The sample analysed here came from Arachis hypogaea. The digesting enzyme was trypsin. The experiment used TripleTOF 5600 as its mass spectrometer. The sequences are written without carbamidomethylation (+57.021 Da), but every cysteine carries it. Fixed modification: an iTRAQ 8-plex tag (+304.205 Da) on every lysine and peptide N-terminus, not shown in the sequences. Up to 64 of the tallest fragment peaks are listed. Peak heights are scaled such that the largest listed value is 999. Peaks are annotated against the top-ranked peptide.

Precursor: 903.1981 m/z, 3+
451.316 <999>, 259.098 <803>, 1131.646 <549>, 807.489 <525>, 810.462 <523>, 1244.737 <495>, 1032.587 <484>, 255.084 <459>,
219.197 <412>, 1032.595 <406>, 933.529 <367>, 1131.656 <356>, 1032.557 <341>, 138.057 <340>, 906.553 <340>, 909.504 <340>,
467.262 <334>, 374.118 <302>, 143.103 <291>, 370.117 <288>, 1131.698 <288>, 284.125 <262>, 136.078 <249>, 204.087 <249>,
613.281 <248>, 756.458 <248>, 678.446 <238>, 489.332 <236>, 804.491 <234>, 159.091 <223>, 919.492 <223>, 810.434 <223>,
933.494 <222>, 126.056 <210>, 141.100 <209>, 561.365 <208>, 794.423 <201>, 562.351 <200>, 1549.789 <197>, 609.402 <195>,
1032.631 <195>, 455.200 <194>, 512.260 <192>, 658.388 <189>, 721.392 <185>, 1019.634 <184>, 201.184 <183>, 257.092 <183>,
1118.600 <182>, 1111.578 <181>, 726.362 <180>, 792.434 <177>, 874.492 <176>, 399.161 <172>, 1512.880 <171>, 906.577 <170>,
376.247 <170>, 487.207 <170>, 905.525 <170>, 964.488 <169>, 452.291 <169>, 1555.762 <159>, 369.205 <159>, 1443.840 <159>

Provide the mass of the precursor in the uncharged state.
It comes to 2706.572 Da, via (m/z − 1.00728) × 3.

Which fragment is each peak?
451.316 (y1 +K), 678.446 (y3 +VQ), 807.489 (y4 +E), 906.553 (y5 +V), 1019.634 (y6 +L), 804.491 (b5), 933.529 (b6 +E), 1032.587 (b7 +V), 1131.656 (b8 +V), 1244.737 (b9 +I), 1443.840 (b11 +AQ), 561.365 (y2-H2O), 1512.880 (b12-H2O), 562.351 (a3), 905.525 (a6)

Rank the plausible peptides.
LDGTIEVVIAQSTGLVEVQK
Confidence: 99%